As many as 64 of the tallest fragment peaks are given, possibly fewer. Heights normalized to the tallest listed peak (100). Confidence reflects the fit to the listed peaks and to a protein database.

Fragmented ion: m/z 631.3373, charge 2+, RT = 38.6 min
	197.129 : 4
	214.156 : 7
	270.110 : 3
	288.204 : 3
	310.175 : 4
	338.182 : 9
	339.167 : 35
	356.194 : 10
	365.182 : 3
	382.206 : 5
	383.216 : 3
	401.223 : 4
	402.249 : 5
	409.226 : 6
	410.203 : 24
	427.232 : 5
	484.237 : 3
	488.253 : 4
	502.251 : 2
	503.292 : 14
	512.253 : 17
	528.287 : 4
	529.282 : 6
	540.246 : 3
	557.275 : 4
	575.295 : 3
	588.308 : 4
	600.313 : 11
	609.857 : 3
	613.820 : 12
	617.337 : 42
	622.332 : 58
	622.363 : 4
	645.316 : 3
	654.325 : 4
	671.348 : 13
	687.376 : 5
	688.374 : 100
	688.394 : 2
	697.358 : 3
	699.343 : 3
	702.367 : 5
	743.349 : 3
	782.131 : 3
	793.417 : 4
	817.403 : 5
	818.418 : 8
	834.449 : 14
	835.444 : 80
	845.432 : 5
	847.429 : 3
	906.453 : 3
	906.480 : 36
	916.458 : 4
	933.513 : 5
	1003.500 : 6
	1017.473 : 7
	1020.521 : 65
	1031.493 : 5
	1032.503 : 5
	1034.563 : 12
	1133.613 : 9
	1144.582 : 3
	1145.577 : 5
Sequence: QLNAFANTNIR
Match confidence: 0.50
Not ruled out: QLNAFANTNLR (0.50)
Mass alone cannot separate the I and L versions.
Fragment annotation, assuming the first: y6 (688.374), y7 (835.444), y9 (1020.521), parent-H2O++ (622.332), y5 (617.337), y8 (906.480), b3-NH3 (339.167), b4-NH3 (410.203), y4 (503.292), y6-NH3 (671.348), y5-NH3 (600.313), b3 (356.194), y10 (1133.613), b3-H2O (338.182), y7-NH3 (818.418), a2 (214.156), y9-NH3 (1003.500), y3 (402.249), b4 (427.232), b5-NH3 (557.275), y2 (288.204), y9-NH3++ (502.251)

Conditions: Sample organism: Adineta vaga. Experimental condition: material: whole animal soluble protein extract. Proteins were cut into peptides with trypsin. The instrument in this experiment was timsTOF Pro.